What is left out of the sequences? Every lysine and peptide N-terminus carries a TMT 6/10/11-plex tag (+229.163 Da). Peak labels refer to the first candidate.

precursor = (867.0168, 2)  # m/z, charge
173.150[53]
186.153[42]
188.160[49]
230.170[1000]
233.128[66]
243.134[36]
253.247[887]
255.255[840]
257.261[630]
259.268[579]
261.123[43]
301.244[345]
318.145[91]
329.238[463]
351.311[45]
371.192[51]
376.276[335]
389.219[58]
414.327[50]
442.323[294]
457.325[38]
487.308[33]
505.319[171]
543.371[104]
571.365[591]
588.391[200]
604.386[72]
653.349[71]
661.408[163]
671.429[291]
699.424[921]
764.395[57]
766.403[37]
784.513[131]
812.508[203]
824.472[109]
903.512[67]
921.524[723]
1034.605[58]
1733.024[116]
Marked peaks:
- y1+ +K, 376.28
- y2+ +E, 505.32
- y3+ +V, 604.39
- y4+ +G, 661.41
- y5+ +Y, 824.47
- y6+ +P, 921.52
- y7+ +I, 1034.61
- b1+ +V, 329.24
- b2+ +L, 442.32
- b3+ +E, 571.37
- b4+ +Q, 699.42
- b5+ +I, 812.51
- y2-H2O+, 487.31
- y6-H2O+, 903.51
- a1+, 301.24
- a2+, 414.33
- a3+, 543.37
- a4+, 671.43
- a5+, 784.51
- p+, 1733.02
- internal PY-CO, 233.13
- internal LE, 243.13
- internal PY, 261.12
- internal PYG, 318.15
- internal LEQ, 371.19
- cleaved tag, 230.17
Likeliest peptide: VLEQIPYGVEK, high
Elemental formula: C75[13C]8H135N15[15N]2O22
Error: +0.8 ppm
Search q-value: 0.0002

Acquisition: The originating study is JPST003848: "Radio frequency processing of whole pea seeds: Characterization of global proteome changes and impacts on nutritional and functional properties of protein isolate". Taxonomy: Lathyrus oleraceus subsp. oleraceus. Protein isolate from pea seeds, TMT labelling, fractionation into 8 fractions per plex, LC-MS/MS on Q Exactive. Proteins were cut into peptides with trypsin. The mass spectrometer was Q Exactive.